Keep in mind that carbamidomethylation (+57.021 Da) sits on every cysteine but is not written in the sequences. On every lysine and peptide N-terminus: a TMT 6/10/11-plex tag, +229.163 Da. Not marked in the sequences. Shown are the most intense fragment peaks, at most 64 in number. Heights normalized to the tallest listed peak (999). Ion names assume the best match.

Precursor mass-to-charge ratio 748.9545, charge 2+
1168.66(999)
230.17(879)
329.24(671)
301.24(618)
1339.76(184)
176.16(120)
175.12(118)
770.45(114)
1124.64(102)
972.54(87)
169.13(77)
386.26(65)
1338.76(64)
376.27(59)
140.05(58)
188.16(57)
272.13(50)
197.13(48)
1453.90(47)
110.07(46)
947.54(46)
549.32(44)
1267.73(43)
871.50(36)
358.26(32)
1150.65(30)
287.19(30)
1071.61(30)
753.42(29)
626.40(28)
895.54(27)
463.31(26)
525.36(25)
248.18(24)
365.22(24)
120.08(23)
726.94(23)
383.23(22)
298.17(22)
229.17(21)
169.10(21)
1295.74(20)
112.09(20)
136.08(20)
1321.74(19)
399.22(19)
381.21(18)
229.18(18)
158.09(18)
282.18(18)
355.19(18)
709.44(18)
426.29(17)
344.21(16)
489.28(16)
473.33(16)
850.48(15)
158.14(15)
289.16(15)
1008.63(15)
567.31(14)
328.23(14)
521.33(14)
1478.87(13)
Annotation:
175.12,y1 +R
289.16,y2 +N
489.28,y4 +TV
770.45,y7 +PAL
871.50,y8 +T
972.54,y9 +T
1071.61,y10 +V
1168.66,y11 +P
329.24,b1 +V
426.29,b2 +P
525.36,b3 +V
626.40,b4 +T
895.54,b7 +TPA
1008.63,b8 +L
158.09,y1-NH3
272.13,y2-NH3
753.42,y7-NH3
1150.65,y11-H2O
709.44,b5-H2O
301.24,a1
169.10,internal PA
169.13,internal PV-CO
197.13,internal PV
282.18,internal PAL
298.17,internal PVT
383.23,internal TPAL
399.22,internal PVTT
567.31,internal PVTTPA
112.09,imm. R-NH3
230.17,whole tag
Top candidate: VPVTTPALTVNR (prob. 0.99)
Modifications: only the fixed ones
Chemical formula: C64[13C]4H118N17[15N]O19
Cleavages seen: 9 of 11
From protein: Uncharacterized protein (NEMVEDRAFT_v1g188937, A7SEN0)
Protein's organism: Nematostella vectensis
Neutral mass: 1495.894 Da

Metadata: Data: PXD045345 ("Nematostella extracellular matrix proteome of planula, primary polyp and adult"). The specimen is from Nematostella vectensis. Sample conditions: material: decellularized mesoglea (extracellular matrix). Proteins were subjected to digestion with trypsin. The instrument used was Q Exactive.